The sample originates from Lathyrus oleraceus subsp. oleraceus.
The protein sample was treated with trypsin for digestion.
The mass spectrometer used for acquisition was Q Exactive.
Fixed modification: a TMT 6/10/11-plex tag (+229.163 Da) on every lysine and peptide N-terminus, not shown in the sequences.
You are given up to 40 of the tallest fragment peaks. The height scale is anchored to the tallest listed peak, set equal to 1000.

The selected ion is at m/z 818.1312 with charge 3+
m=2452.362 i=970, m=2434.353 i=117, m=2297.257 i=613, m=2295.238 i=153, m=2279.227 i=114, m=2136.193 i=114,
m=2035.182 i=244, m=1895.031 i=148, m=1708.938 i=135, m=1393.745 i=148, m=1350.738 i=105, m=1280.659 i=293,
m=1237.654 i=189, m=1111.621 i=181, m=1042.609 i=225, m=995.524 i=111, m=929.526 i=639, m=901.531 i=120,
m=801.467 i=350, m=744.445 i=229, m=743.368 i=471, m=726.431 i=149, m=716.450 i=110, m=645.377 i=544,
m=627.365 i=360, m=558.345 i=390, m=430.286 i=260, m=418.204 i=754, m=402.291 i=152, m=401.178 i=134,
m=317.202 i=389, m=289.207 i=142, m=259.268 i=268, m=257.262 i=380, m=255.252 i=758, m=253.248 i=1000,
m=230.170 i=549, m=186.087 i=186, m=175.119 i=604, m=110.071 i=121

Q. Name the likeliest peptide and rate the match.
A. SLQSVGQIIGEVLRPLDNER, firm

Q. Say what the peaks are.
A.
- y(1), 175.119
- internal-GQ, 186.087
- tag ion, 230.170
- a(1), 289.207
- b(1), 317.202
- y(3)-NH3, 401.178
- a(2), 402.291
- y(3), 418.204
- b(2), 430.286
- b(3), 558.345
- b(4)-H2O, 627.365
- b(4), 645.377
- a(5), 716.450
- b(5)-H2O, 726.431
- y(6), 743.368
- b(5), 744.445
- b(6), 801.467
- a(7), 901.531
- b(7), 929.526
- y(8)-NH3, 995.524
- b(8), 1042.609
- y(9), 1111.621
- y(11)-NH3, 1280.659
- y(12)-NH3, 1393.745
- y(15), 1708.938
- y(17), 1895.031
- b(17), 2035.182
- y(19), 2136.193
- precursor, 2452.362